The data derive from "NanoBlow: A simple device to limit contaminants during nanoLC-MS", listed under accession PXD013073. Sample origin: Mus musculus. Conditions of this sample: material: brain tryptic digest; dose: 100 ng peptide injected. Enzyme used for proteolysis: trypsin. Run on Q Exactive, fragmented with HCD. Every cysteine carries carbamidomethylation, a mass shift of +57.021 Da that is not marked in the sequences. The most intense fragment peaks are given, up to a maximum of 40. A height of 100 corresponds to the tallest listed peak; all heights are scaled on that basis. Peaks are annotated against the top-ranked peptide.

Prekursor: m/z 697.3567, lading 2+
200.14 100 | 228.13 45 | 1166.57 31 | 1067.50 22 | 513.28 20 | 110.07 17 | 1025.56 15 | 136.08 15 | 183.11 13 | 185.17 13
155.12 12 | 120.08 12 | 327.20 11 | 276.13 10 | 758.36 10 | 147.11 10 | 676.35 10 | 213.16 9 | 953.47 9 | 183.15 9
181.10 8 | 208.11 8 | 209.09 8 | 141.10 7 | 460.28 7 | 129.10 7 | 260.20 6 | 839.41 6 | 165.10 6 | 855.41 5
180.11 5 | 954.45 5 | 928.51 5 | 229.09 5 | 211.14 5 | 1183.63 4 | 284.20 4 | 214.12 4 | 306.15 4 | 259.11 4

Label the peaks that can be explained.
* 200.14 = a2
* 228.13 = b2
* 1166.57 = y10
* 1067.50 = y9
* 136.08 = Y immonium
* 185.17 = int(IV-CO)
* 327.20 = b3
* 147.11 = y1
* 676.35 = y6
* 213.16 = int(IV)
* 953.47 = y8
* 460.28 = y4
* 129.10 = y1-H2O
* 260.20 = y2
* 839.41 = y7
* 229.09 = int(NN)
* 214.12 = int(VN)

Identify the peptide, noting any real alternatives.
NIVNNYSEAEIK (prob. 99%)